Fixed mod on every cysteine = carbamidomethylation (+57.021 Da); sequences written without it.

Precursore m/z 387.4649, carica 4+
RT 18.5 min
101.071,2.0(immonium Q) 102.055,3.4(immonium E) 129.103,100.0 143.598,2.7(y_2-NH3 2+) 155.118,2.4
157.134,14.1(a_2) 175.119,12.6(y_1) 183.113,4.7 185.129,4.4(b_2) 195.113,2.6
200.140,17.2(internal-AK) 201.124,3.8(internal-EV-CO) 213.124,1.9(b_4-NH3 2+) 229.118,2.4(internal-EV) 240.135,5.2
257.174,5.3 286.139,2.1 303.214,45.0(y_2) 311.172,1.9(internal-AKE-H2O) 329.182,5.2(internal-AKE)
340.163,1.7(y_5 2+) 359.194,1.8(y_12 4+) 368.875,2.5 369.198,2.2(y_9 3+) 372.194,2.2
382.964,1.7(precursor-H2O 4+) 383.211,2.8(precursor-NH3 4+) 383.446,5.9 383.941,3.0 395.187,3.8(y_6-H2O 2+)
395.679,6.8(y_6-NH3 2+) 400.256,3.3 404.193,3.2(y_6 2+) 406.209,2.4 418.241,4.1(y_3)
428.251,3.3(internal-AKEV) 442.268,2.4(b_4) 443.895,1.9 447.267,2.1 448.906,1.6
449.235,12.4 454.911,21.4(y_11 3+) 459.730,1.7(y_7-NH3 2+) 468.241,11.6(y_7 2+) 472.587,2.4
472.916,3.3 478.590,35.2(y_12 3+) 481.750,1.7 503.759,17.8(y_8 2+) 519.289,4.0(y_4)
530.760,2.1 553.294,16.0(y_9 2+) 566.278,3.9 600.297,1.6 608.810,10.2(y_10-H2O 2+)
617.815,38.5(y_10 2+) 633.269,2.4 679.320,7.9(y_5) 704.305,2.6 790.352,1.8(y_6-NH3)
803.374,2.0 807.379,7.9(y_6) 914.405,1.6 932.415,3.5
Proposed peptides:
  LAKEVAKQCTDKR [0.99]
PTMs: only the fixed ones; Elemental formula: C64H115N21O21S; Theoretical neutral mass: 1545.8297 Da; Share of listed intensity explained: 63%; Bond coverage: 12 of 12; Protein match: Vinculin (VCL, P18206); Residues: 1032-1044; Organism: Homo sapiens; Order not shown by the fragments: none

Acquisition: The sample was sourced from Homo sapiens. Experimental condition: strain: K562; material: cytoplasmic fraction; extract: total protein; method: nanoLC-MS/MS Q Exactive Plus, data-dependent. The digesting enzyme was trypsin. Frag. method: HCD.